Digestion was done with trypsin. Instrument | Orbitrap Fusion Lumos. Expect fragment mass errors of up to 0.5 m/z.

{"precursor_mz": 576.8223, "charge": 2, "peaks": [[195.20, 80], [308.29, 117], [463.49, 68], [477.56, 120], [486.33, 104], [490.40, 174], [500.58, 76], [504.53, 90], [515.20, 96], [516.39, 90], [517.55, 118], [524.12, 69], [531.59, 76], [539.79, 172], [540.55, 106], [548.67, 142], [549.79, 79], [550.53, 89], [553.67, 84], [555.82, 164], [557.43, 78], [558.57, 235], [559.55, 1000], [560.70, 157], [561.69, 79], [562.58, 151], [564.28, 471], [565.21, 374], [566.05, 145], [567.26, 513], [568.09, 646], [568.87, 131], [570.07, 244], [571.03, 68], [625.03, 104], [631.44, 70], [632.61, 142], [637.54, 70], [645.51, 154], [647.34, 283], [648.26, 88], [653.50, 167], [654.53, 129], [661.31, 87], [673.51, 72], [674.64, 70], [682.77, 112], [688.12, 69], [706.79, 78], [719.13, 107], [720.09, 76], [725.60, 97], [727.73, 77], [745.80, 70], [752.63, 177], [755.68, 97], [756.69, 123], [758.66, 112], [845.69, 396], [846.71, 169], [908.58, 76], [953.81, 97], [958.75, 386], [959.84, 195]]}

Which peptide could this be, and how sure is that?
GHLSLEELVR
Match probability: 99%
Next best: none close

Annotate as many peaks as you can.
195.20 → b2
308.29 → b3
490.40 → b5-H2O
548.67 → y9^2+
568.09 → precursor-H2O^2+
637.54 → b6
645.51 → y5
758.66 → y6
845.69 → y7
846.71 → y7 iso1
958.75 → y8
959.84 → y8 iso1

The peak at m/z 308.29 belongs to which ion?
Peak at m/z 308.29, assigned b3: the first 3 residues (GHL), charge 1+.